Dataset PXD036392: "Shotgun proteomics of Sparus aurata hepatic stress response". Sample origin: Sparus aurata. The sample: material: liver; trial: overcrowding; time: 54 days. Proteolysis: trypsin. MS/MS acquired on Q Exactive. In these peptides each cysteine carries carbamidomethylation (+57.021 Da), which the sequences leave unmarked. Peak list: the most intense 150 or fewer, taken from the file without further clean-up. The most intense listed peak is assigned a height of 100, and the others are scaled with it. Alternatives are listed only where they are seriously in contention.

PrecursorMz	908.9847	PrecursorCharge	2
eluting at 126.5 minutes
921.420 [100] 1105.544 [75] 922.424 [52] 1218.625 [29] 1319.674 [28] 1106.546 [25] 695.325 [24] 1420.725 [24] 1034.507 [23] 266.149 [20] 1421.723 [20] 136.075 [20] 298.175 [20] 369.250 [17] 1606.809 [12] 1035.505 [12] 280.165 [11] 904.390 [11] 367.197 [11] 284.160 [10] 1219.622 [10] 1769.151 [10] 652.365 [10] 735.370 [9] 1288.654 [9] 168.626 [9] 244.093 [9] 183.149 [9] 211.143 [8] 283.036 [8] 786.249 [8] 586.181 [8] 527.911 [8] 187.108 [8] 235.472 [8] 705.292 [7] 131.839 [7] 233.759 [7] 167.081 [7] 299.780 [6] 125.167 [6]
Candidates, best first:
1) LPSVTTIAIPEGYNWR, 99%
Modifications: none; Calculated monoisotopic mass: 1815.9519 Da; Precursor mass error: +1.6 ppm; Matched intensity: 77%; Bond coverage: 9 of 15; Measured neutral mass: 1815.955 Da
What each peak is: 695.325 (y5) | 921.420 (y7) | 1034.507 (y8) | 1105.544 (y9) | 1218.625 (y10) | 1319.674 (y11) | 1420.725 (y12) | 1606.809 (y14) | 211.143 (b2) | 298.175 (b3) | 904.390 (y7-NH3) | 280.165 (b3-H2O) | 183.149 (a2) | 187.108 (SV internal) | 266.149 (PSV-H2O internal) | 284.160 (PSV internal) | 136.075 (imm Y) | 922.424 (y7 isotope) | 1035.505 (y8 isotope) | 1106.546 (y9 isotope) | 1219.622 (y10 isotope) | 1421.723 (y12 isotope)